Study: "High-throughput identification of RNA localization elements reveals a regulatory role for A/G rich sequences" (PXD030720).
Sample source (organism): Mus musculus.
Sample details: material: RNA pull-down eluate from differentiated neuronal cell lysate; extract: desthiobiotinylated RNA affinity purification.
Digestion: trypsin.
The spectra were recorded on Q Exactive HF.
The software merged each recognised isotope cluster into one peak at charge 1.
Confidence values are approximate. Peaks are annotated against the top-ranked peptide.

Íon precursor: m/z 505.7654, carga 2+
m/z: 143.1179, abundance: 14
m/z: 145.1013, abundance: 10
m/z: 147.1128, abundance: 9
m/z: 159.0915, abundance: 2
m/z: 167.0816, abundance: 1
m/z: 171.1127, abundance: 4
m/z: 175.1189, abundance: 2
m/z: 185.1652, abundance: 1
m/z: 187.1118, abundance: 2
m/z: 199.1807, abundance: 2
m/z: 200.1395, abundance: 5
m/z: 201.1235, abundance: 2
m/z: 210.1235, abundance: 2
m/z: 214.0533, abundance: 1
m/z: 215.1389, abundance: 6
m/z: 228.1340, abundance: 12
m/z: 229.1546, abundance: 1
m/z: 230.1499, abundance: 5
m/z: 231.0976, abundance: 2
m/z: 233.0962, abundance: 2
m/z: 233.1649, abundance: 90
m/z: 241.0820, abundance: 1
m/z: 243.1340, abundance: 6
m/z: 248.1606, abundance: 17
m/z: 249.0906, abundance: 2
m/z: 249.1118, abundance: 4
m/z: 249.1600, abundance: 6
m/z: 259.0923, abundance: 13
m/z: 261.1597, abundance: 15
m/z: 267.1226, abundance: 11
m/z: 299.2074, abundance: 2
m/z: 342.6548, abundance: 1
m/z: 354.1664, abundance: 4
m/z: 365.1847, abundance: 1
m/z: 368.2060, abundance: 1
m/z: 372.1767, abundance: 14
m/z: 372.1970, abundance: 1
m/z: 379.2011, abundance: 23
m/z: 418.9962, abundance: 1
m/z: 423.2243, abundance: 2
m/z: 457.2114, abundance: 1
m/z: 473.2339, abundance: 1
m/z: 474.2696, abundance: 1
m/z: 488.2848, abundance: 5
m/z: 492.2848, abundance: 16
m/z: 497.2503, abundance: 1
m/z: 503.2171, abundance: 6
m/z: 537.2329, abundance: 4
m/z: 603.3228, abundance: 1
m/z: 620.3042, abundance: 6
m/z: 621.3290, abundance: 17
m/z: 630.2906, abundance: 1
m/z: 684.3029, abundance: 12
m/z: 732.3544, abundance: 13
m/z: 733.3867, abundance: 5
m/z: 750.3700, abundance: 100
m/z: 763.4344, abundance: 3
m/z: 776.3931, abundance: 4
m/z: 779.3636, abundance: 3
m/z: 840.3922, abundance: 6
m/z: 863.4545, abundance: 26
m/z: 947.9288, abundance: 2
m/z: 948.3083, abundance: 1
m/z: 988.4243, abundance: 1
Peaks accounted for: y(1) +K 147.1128 | y(2) +T 248.1606 | y(3) +M 379.2011 | y(4) +I 492.2848 | y(5) +E 621.3290 | y(6) +E 750.3700 | y(7) +L 863.4545 | b(2) +FL 261.1597 | y(2)-H2O 230.1499 | y(4)-H2O 474.2696 | y(5)-H2O 603.3228 | y(6)-H2O 732.3544 | y(7)-H2O++ 423.2243 | a(2) 233.1649 | precursor-NH3++ 497.2503 | int LE-CO 215.1389 | int EE-CO 231.0976 | int MT 233.0962 | int EE-H2O 241.0820 | int LE 243.1340 | int EE 259.0923 | int LEE-H2O 354.1664 | int LEE 372.1767 | int EEIM 503.2171
Candidate: FLEEIMTK, secure
Mods: none
Chemical formula: C46H75N9O14S
Precursor mass error: +0.8 ppm
Explained intensity: 73%
Bond coverage: 7 of 7
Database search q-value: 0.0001
Taxon: Mus musculus
Measured neutral mass: 1009.516 Da
Order taken from the database: none